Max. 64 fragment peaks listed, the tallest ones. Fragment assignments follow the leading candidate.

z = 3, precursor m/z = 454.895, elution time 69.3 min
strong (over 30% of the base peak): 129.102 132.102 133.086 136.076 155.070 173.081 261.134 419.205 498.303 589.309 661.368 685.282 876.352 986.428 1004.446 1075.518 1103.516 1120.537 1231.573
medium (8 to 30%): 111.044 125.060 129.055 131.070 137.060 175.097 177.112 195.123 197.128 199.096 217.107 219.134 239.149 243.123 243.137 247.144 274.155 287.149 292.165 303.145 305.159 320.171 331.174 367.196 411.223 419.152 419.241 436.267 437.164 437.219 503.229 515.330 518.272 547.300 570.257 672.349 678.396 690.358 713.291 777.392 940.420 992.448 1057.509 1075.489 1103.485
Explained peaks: y1 (132.10), y4 (515.33), y5 (678.40), b2 (292.17), b4 (570.26), b5 (685.28), b7 (1004.45), b8 (1103.52), b9 (1231.57), y2-NH3 (243.14), y4-NH3 (498.30), y5-NH3 (661.37), b2-H2O (274.16), b3-H2O (437.22), b7-H2O (986.43), a8 (1075.52), int(YRV) (419.24), int(YRVQ) (547.30), imm(Y) (136.08)
Assignment: KYYDDYRVQL
Confidence: confident
Share of listed intensity explained: 39%
Bonds covered: 7 of 9
Residues whose order the peaks leave open: K1-Y2, Y3-D4

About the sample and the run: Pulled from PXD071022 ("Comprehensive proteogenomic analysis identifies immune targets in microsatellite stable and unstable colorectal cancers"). Species: Homo sapiens. Sample conditions: material: primary tumor tissue (sigmoid colon); clinical group: colon adenocarcinoma; extract: HLA class I peptides (W6/32 immunoprecipitation). Take into account that no protease digestion was applied to these peptides. Data acquired on Orbitrap Ascend.